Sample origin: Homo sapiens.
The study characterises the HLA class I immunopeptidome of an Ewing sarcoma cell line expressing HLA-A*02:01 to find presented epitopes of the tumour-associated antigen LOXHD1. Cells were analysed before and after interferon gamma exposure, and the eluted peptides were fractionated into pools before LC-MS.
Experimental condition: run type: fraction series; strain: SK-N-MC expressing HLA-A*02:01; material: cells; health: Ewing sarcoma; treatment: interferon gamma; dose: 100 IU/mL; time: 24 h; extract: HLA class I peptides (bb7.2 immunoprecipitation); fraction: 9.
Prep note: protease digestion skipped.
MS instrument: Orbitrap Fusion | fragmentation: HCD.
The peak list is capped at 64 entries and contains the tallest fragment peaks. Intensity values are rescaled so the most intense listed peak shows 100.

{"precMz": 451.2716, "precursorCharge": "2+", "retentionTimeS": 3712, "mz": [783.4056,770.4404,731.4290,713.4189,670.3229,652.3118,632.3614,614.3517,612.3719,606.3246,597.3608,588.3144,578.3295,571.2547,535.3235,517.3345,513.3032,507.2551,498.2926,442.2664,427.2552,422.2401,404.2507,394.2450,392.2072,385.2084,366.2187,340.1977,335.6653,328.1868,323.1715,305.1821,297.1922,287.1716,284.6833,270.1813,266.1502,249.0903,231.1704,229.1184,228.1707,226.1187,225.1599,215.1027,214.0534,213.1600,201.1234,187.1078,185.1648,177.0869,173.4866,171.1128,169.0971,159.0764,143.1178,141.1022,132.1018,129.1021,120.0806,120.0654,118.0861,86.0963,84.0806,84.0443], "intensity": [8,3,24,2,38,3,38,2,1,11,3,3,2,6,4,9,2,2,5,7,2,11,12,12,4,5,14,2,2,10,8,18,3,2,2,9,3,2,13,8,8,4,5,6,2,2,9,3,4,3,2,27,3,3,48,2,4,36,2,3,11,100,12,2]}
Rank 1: GLVDIVKGT, probability 0.99
Modifications: none
Formula: C40H72N10O13
Precursor error: +0.7 ppm
Explained intensity: 65%
Cleavages seen: 7 of 8
Precursor neutral mass: 900.529 Da
Order not shown by the fragments: G1-L2
Peak assignments: 84.0806 -> imm K-NH3, 86.0963 -> imm L/I, 120.0654 -> y1, 143.1178 -> a2, 159.0764 -> y2-H2O, 171.1128 -> b2, 177.0869 -> y2, 185.1648 -> internal LV-CO, 187.1078 -> internal VD-CO, 201.1234 -> internal DI-CO, 213.1600 -> internal LV, 215.1027 -> internal VD, 228.1707 -> internal VK, 229.1184 -> internal DI, 270.1813 -> b3, 287.1716 -> y3-H2O, 305.1821 -> y3, 328.1868 -> internal LVD, 366.2187 -> y7++, 385.2084 -> b4, 404.2507 -> y4, 427.2552 -> internal VDIV, 442.2664 -> prec-H2O++, 498.2926 -> b5, 517.3345 -> y5, 597.3608 -> b6, 614.3517 -> y6-H2O, 632.3614 -> y6, 713.4189 -> y7-H2O, 731.4290 -> y7